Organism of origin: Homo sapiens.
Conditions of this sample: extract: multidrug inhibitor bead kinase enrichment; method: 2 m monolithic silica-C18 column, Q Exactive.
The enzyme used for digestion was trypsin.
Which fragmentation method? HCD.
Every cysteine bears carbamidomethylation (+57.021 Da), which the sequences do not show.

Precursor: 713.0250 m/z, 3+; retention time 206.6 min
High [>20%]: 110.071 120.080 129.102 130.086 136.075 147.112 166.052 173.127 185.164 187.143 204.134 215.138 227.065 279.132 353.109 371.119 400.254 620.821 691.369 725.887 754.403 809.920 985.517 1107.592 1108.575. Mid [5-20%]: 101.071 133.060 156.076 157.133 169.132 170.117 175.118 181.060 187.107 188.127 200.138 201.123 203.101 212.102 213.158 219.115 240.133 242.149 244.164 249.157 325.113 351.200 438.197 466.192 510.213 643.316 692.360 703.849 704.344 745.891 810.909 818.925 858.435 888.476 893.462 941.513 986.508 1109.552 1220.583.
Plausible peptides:
  EDGSLQGPIGNQHIYQPVGK (probable)
Mass error: -3.2 ppm | Explained intensity: 44% | Backbone bonds with an ion: 8 of 19 | Source protein: Focal adhesion kinase 1 (PTK2, Q05397) | Position in protein: 847-866 | Organism: Homo sapiens | Neutral mass: 2136.053 Da | Order taken from the database: E1-Q6, P8-I9, G10-Q12, H13-I14, Y15-Q16, P17-V18
Ions assigned: 147.112 (y1) | 204.134 (y2) | 400.254 (y4) | 691.369 (y6) | 941.513 (y8) | 620.821 (y11(2+)) | 725.887 (y13(2+)) | 754.403 (y14(2+)) | 129.102 (y1-H2O) | 130.086 (y1-NH3) | 187.107 (y2-NH3) | 745.891 (y14-NH3(2+)) | 809.920 (y15-NH3(2+)) | 227.065 (b2-H2O) | 371.119 (b4-H2O) | 101.071 (Imm-Q) | 110.071 (Imm-H) | 136.075 (Imm-Y)